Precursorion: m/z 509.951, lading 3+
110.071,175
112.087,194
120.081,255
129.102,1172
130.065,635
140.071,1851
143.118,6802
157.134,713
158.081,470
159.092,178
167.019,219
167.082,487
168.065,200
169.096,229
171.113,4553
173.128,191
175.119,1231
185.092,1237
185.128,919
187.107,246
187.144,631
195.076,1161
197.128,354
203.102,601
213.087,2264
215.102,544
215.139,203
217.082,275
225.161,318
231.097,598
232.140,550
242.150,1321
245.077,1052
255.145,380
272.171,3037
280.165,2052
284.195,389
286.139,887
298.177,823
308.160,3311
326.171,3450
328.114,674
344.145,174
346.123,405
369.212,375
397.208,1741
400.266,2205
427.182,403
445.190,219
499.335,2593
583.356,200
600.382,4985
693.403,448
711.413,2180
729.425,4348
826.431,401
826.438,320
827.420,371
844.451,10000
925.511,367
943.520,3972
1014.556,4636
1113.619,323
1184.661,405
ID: ETIAVAVDETVKPR
Probability correct: 99%
PTMs: none | Calculated monoisotopic mass: 1526.8304 Da | Backbone bonds with an ion: 12 of 13 | Organism: Priestia megaterium | Neutral mass: 1526.831 Da
Fragment assignments:
110.071,175 [?]
112.087,194 [imm(R-NH3)]
120.081,255 [?]
129.102,1172 [?]
130.065,635 [?]
140.071,1851 [?]
143.118,6802 [internal AV-CO]
157.134,713 [internal IA-CO]
158.081,470 [?]
159.092,178 [?]
167.019,219 [?]
167.082,487 [?]
168.065,200 [?]
169.096,229 [?]
171.113,4553 [internal AV]
173.128,191 [?]
175.119,1231 [y1]
185.092,1237 [?]
185.128,919 [internal IA]
187.107,246 [internal VD-CO]
187.144,631 [internal TI-CO]
195.076,1161 [?]
197.128,354 [internal TI-H2O]
203.102,601 [a2]
213.087,2264 [b2-H2O]
215.102,544 [internal VD]
215.139,203 [internal TI]
217.082,275 [internal DE-CO]
225.161,318 [?]
231.097,598 [b2]
232.140,550 [?]
242.150,1321 [internal AVA]
245.077,1052 [internal DE]
255.145,380 [y2-NH3]
272.171,3037 [y2]
280.165,2052 [?]
284.195,389 [internal IAV]
286.139,887 [internal AVD]
298.177,823 [?]
308.160,3311 [?]
326.171,3450 [b3-H2O]
328.114,674 [internal DET-H2O]
344.145,174 [internal VDE]
346.123,405 [internal DET]
369.212,375 [?]
397.208,1741 [b4-H2O]
400.266,2205 [y3]
427.182,403 [?]
445.190,219 [internal VDET]
499.335,2593 [y4]
583.356,200 [y5-NH3]
600.382,4985 [y5]
693.403,448 [?]
711.413,2180 [y6-H2O]
729.425,4348 [y6]
826.431,401 [?]
826.438,320 [y7-H2O]
827.420,371 [y7-NH3]
844.451,10000 [y7]
925.511,367 [y8-H2O]
943.520,3972 [y8]
1014.556,4636 [y9]
1113.619,323 [y10]
1184.661,405 [y11]

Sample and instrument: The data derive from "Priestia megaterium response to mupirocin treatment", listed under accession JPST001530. Sample: Priestia megaterium NBRC 15308 = ATCC 14581. Recorded for this sample: strain: NBRC 15308 (ATCC 14581). Digestion was done with trypsin. Instrument = Q Exactive.